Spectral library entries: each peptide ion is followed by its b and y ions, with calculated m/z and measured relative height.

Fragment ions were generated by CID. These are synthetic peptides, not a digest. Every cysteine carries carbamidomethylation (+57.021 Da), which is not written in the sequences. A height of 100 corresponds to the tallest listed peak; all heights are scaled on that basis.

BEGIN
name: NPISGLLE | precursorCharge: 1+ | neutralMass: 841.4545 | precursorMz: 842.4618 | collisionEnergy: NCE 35
261.145 <1> y2 | 325.187 <10> b3 | 412.219 <7> b4 |
469.241 <8> b5 | 518.282 <11> y5 | 582.325 <86> b6 |
631.366 <6> y6 | 695.409 <100> b7 | 728.419 <14> y7
END

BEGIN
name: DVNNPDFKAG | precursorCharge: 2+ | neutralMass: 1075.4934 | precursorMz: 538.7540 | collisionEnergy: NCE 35
215.103 <11> b2 | 275.171 <22> y3 | 329.146 <11> b3 |
374.685 <1> y7++ | 422.240 <13> y4 | 431.706 <45> y8++ |
443.188 <53> b4 | 465.719 <22> b8++ | 481.241 <7> y9++ |
501.238 <91> b9++ | 634.320 <100> y6 | 655.268 <7> b6 |
748.362 <24> y7 | 802.337 <18> b7 | 862.405 <37> y8 |
930.432 <28> b8
END

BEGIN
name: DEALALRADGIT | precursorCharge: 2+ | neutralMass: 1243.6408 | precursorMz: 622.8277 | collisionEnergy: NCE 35
233.150 <1> y2 | 245.077 <5> b2 | 290.171 <2> y3 |
316.114 <11> b3 | 316.672 <1> y6++ | 405.198 <1> y4 |
429.198 <7> b4 | 476.235 <6> y5 | 478.246 <5> b9++ |
500.235 <10> b5 | 506.757 <27> b10++ | 563.299 <100> b11++ |
565.314 <3> y11++ | 613.319 <44> b6 | 632.336 <12> y6 |
745.420 <17> y7 | 769.420 <12> b7 | 816.457 <21> y8 |
840.457 <8> b8 | 929.541 <5> y9 | 955.484 <14> b9 |
1000.579 <4> y10 | 1012.506 <28> b10 | 1125.590 <23> b11
END

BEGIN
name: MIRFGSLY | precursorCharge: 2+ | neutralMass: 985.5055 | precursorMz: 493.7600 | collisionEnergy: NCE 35
182.081 <27> y1 | 245.132 <5> b2 | 295.165 <9> y2 |
346.681 <2> b6++ | 382.197 <2> y3 | 401.233 <22> b3 |
403.223 <16> b7++ | 428.240 <4> y7++ | 439.219 <2> y4 |
548.301 <4> b4 | 586.287 <14> y5 | 605.323 <6> b5 |
692.355 <26> b6 | 742.388 <35> y6 | 805.439 <100> b7 |
855.472 <9> y7
END

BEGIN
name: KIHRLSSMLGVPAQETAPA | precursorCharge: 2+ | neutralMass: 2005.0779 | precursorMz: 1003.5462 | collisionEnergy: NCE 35
535.346 <1> b4 | 648.430 <2> b5 | 735.462 <2> b6 |
759.932 <2> b14++ | 784.384 <27> y8 | 822.494 <2> b7 |
824.454 <8> b15++ | 874.977 <10> b16++ | 882.957 <3> y17++ |
883.452 <3> y9 | 910.496 <99> b17++ | 939.499 <7> y18++ |
940.473 <4> y10 | 953.535 <6> b8 | 959.022 <9> b18++ |
1053.557 <2> y11 | 1066.619 <14> b9 | 1123.641 <4> b10 |
1222.709 <100> b11 | 1319.762 <1> b12 | 1390.799 <3> b13 |
1518.857 <2> b14 | 1819.985 <2> b17
END

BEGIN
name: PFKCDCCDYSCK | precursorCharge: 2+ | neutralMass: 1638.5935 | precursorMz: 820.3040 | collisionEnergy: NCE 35
245.128 <4> b2 | 307.143 <11> y2 | 373.223 <10> b3 |
394.175 <18> y3 | 533.254 <10> b4 | 542.188 <2> b8++ |
557.239 <61> y4 | 623.720 <3> b9++ | 634.196 <3> y9++ |
648.281 <50> b5 | 667.236 <3> b10++ | 672.266 <9> y5 |
698.243 <100> y10++ | 747.251 <11> b11++ | 771.778 <47> y11++ |
808.312 <7> b6 | 832.296 <8> y6 | 968.342 <6> b7 |
992.327 <65> y7 | 1083.369 <60> b8 | 1107.354 <29> y8 |
1246.433 <17> b9 | 1267.385 <64> y9 | 1333.465 <10> b10 |
1395.480 <12> y10 | 1493.495 <5> b11
END

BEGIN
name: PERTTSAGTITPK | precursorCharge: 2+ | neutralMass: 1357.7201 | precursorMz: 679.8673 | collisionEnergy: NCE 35
227.103 <3> b2 | 244.166 <38> y2 | 345.213 <16> y3 |
383.204 <5> b3 | 438.245 <3> y9++ | 451.222 <4> b9++ |
458.297 <1> y4 | 484.251 <6> b4 | 507.764 <36> b10++ |
558.288 <9> b11++ | 559.345 <6> y5 | 566.820 <40> y11++ |
585.299 <5> b5 | 606.815 <5> b12++ | 616.366 <6> y6 |
631.341 <5> y12++ | 687.404 <1> y7 | 743.368 <8> b7 |
774.436 <4> y8 | 800.390 <6> b8 | 875.483 <3> y9 |
901.437 <17> b9 | 976.531 <9> y10 | 1014.521 <36> b10 |
1115.569 <100> b11 | 1212.622 <1> b12
END

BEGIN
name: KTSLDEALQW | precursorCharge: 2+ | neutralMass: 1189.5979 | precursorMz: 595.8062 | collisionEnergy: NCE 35
205.097 <26> y1 | 317.182 <2> b3 | 333.156 <19> y2 |
429.732 <6> b8++ | 430.266 <6> b4 | 446.240 <6> y3 |
493.761 <15> b9++ | 517.277 <5> y4 | 545.293 <6> b5 |
646.320 <3> y5 | 674.336 <10> b6 | 745.373 <17> b7 |
761.346 <3> y6 | 858.457 <52> b8 | 961.463 <1> y8 |
986.515 <100> b9
END

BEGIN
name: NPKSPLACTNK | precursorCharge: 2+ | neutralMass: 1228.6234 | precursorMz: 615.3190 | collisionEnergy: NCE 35
212.103 <1> b2 | 261.156 <1> y2 | 340.198 <9> b3 |
362.203 <3> y3 | 402.208 <3> y7++ | 427.230 <15> b4 |
445.724 <1> y8++ | 509.771 <100> y9++ | 522.234 <7> y4 |
558.298 <41> y10++ | 593.271 <10> y5 | 706.355 <3> y6 |
708.404 <4> b7 | 803.408 <75> y7 | 868.435 <3> b8 |
890.440 <75> y8 | 969.482 <3> b9 | 1018.535 <7> y9 |
1083.525 <3> b10
END

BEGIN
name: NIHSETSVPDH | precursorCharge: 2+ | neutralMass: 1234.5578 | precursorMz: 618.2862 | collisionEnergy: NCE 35
228.134 <2> b2 | 271.104 <4> y2 | 365.193 <10> b3 |
368.156 <72> y3 | 434.712 <2> b8++ | 452.225 <4> b4 |
467.225 <5> y4 | 504.723 <100> y9++ | 540.751 <2> b10++ |
554.257 <7> y5 | 561.265 <9> y10++ | 581.268 <12> b5 |
655.305 <10> y6 | 682.315 <9> b6 | 769.348 <4> b7 |
784.347 <7> y7 | 868.416 <29> b8 | 871.379 <34> y8 |
965.469 <2> b9 | 1008.438 <16> y9 | 1080.496 <10> b10
END

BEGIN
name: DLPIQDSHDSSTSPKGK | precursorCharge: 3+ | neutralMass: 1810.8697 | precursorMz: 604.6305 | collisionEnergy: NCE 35
229.118 <3> b2 | 516.314 <3> y5 | 565.775 <4> y11++ |
623.289 <3> y12++ | 687.318 <7> y13++ | 743.860 <4> y14++ |
792.387 <100> y15++
END

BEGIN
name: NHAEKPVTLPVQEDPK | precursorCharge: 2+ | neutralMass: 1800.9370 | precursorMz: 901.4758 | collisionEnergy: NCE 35
252.109 <2> b2 | 323.146 <8> b3 | 359.193 <2> y3 |
452.189 <17> b4 | 488.235 <2> y4 | 544.298 <1> b10++ |
563.311 <7> y10++ | 580.284 <15> b5 | 593.833 <2> b11++ |
616.294 <9> y5 | 657.862 <3> b12++ | 715.362 <1> y6 |
722.383 <2> b13++ | 775.925 <5> y14++ | 776.405 <10> b7 |
779.897 <83> b14++ | 812.415 <28> y7 | 828.423 <3> b15++ |
844.454 <8> y15++ | 877.453 <6> b8 | 925.499 <8> y8 |
990.537 <30> b9 | 1026.547 <8> y9 | 1125.615 <3> y10 |
1186.658 <7> b11 | 1222.668 <100> y11 | 1314.716 <2> b12 |
1350.763 <21> y12 | 1443.759 <5> b13 | 1479.805 <10> y13 |
1550.842 <6> y14 | 1558.786 <82> b14
END

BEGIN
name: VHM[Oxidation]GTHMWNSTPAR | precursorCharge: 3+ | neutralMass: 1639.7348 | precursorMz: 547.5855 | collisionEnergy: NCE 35
175.119 <2> y1 | 221.099 <2> b4++ | 237.135 <25> b2 |
340.153 <11> b6++ | 343.209 <11> y3 | 384.170 <4> b3 |
405.673 <16> b7++ | 416.209 <2> y7++ | 444.257 <9> y4 |
481.729 <6> y8++ | 498.713 <12> b8++ | 531.289 <21> y5 |
542.239 <2> b5 | 555.734 <5> b9++ | 599.250 <6> b10++ |
600.783 <2> y10++ | 629.293 <20> y11++ | 645.331 <37> y6 |
649.774 <5> b11++ | 679.298 <12> b6 | 702.811 <100> y12++ |
733.819 <2> b13++ | 771.340 <5> y13++ | 810.339 <7> b7 |
831.411 <24> y7 | 962.451 <5> y8
END